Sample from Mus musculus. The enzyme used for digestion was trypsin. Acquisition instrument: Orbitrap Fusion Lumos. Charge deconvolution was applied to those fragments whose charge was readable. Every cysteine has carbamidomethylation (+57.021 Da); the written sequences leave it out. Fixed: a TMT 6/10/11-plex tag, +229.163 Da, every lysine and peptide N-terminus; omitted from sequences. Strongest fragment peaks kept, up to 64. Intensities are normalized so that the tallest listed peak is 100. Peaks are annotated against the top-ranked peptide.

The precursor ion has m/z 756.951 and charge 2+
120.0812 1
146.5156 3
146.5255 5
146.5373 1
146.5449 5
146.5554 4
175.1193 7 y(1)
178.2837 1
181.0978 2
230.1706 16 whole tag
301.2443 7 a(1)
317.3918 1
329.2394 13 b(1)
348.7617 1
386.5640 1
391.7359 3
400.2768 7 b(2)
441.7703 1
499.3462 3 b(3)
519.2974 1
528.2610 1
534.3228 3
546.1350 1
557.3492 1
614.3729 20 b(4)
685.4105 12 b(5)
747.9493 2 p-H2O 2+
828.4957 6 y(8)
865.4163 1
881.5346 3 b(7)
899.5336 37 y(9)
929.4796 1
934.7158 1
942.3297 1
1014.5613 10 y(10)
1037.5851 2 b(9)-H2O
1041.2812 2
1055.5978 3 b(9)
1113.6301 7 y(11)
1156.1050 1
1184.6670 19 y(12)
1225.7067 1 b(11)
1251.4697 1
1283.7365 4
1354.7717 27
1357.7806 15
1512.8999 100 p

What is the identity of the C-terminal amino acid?
Residue: arginine (R).

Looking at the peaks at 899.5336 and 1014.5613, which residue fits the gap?
The difference is 115.0277, which corresponds to aspartate (D), residue mass 115.0269.

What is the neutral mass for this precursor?
In daltons, 1511.887, from (m/z − 1.00728) × 2.

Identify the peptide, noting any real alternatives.
* VAVDAPVSSVALR 0.99

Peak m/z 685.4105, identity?
The annotation at m/z 685.4105 is b(5), which stands for the first 5 residues (VAVDA), charge 1+.

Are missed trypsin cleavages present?
The peptide contains none.